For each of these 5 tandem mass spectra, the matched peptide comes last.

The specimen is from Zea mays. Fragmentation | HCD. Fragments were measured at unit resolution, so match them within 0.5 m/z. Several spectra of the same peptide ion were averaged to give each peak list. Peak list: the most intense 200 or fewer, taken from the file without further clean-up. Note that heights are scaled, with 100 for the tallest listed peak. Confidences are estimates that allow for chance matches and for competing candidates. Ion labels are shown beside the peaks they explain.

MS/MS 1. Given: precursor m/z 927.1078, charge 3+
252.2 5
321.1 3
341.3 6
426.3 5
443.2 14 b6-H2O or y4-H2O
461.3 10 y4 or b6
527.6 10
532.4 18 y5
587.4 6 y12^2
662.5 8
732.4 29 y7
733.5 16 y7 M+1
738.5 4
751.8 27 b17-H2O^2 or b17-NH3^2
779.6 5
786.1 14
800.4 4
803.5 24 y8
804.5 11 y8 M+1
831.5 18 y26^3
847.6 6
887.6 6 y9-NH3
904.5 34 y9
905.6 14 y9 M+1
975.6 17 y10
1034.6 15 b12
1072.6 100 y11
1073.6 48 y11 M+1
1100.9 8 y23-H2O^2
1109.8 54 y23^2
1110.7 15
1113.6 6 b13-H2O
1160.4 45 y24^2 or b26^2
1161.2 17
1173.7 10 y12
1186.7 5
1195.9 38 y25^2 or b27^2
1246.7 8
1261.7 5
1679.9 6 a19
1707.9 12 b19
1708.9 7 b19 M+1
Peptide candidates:
1. SGSGTATGTGTRPSTEASTPATAAEAAQSR - 90%
Mods: none; Bond coverage: 10 of 29; Residues the ladder does not order: S1-G4, T5-T7, G8-R12, P13-S18, A24-E25, A26-R30

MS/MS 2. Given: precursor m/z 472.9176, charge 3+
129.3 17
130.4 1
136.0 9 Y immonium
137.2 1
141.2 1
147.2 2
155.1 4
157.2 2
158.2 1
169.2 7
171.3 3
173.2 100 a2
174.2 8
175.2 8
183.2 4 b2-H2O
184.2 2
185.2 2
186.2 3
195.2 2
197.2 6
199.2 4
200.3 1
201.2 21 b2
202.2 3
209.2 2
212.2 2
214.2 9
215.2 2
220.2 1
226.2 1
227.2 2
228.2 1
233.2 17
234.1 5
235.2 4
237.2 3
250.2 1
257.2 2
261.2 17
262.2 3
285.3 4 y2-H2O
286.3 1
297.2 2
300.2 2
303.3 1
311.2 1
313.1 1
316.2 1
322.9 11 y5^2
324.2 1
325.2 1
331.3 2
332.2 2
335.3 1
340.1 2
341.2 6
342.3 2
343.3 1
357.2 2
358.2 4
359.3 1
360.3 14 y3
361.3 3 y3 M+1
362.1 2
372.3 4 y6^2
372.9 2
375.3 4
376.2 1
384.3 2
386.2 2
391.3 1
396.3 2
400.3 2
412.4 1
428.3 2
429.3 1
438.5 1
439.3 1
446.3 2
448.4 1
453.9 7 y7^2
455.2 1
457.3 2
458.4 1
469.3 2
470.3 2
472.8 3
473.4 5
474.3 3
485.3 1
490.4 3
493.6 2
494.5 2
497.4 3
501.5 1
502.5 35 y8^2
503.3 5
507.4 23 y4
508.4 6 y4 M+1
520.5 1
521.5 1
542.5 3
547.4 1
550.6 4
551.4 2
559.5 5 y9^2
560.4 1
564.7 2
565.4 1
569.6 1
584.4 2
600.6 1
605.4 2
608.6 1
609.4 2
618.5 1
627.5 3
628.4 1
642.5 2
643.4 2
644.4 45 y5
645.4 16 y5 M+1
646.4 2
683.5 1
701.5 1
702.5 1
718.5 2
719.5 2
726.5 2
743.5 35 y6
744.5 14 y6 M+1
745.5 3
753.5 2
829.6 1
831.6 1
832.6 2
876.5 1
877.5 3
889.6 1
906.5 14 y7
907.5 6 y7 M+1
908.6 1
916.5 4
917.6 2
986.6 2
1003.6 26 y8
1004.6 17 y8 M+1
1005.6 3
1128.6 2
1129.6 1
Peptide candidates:
1. TVVNPYVHFGQR - 99%
Mods: none; Bond coverage: 8 of 11; Residues the ladder does not order: T1-V2, G10-R12

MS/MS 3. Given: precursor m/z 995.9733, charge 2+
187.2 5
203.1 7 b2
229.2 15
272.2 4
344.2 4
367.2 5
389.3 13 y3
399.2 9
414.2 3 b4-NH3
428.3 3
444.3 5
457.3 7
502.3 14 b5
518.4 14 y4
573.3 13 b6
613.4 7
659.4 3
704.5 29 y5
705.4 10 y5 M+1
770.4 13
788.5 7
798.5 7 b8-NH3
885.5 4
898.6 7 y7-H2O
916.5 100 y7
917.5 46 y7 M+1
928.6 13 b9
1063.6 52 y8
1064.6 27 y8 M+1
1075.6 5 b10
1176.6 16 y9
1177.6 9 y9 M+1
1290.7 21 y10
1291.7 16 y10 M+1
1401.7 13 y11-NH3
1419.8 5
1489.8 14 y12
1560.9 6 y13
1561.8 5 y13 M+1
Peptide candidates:
1. SDVEAAQNLFPDWELEK - 99%
Mods: none; Bond coverage: 11 of 16; Residues the ladder does not order: S1-D2, V3-E4, P11-D12, L15-K17

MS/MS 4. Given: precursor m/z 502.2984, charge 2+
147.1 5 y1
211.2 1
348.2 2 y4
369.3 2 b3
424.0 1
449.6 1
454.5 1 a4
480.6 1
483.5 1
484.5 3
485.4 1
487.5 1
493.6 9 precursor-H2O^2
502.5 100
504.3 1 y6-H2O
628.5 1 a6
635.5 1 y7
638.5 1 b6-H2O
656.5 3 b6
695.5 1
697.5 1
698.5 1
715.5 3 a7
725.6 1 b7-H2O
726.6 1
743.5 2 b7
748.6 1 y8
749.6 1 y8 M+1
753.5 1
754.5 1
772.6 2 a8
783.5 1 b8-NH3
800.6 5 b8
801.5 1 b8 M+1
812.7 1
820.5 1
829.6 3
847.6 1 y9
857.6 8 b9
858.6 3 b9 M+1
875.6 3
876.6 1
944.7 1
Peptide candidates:
1. RVLLSSSGGK - 99%
Mods: none; Bond coverage: 7 of 9; Residues the ladder does not order: L4-S6

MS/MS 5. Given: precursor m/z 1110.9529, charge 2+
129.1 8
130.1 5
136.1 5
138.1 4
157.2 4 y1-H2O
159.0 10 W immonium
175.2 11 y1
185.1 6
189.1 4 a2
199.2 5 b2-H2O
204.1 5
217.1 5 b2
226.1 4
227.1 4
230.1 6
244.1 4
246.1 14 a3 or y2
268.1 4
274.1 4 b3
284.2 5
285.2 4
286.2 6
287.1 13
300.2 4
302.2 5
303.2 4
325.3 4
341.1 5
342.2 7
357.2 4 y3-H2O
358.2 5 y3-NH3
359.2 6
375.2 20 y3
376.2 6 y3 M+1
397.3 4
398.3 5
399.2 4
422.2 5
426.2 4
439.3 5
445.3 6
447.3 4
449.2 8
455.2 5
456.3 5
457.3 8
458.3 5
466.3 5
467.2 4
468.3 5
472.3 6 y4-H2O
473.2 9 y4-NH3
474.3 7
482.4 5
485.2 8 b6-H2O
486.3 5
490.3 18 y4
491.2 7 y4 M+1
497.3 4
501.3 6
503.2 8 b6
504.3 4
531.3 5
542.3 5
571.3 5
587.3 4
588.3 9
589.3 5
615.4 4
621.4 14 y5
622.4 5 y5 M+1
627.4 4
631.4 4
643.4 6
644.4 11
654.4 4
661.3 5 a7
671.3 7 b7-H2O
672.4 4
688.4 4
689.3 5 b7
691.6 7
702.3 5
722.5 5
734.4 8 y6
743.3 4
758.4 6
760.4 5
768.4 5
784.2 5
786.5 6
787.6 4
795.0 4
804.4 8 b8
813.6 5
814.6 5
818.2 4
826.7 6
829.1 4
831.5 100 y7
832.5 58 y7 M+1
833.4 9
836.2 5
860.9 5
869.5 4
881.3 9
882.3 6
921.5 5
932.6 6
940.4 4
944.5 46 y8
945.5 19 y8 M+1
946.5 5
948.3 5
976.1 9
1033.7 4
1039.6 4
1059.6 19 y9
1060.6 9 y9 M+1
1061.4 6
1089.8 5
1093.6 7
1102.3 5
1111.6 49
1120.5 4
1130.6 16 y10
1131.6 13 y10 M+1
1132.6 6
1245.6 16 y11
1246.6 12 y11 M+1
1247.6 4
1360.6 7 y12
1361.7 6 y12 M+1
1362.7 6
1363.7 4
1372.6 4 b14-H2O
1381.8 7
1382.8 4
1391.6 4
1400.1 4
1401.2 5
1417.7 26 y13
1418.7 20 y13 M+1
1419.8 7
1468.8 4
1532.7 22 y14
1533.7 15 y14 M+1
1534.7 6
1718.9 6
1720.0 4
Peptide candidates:
1. SEGGGDWDGDDADLPLMDEAR - 99%
Mods: none; Bond coverage: 16 of 20; Residues the ladder does not order: S1-E2, G4-D6, E19-A20